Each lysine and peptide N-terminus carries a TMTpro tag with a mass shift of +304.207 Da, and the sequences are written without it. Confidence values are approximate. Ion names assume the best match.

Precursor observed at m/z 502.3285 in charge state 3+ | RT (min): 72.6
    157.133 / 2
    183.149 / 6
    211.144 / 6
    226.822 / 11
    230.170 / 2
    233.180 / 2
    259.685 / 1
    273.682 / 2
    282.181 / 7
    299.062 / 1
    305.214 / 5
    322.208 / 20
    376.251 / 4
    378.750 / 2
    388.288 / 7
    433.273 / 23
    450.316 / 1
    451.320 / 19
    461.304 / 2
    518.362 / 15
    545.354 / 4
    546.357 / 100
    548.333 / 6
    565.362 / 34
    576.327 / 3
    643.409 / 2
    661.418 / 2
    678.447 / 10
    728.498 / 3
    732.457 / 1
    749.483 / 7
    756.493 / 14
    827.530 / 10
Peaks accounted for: 451.320 (y1), 565.362 (y2), 678.447 (y3), 749.483 (y4), 376.251 (b1), 433.273 (b2), 546.357 (b3), 643.409 (b4), 756.493 (b5), 827.530 (b6), 548.333 (y2-NH3), 661.418 (y3-NH3), 732.457 (y4-NH3), 518.362 (a3), 728.498 (a5), 183.149 (internal IP-CO), 211.144 (internal IP), 282.181 (internal PLA), 305.214 (tag ion)
ID: AGIPLALNK (0.99)
Calculated mass: 1503.9634 Da
Explained intensity: 82%
Bond coverage: 8 of 8
Precursor neutral mass: 1503.964 Da
Residues the ladder does not order: none

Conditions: Proteins were proteolysed with trypsin. MS instrument: Orbitrap Fusion Lumos.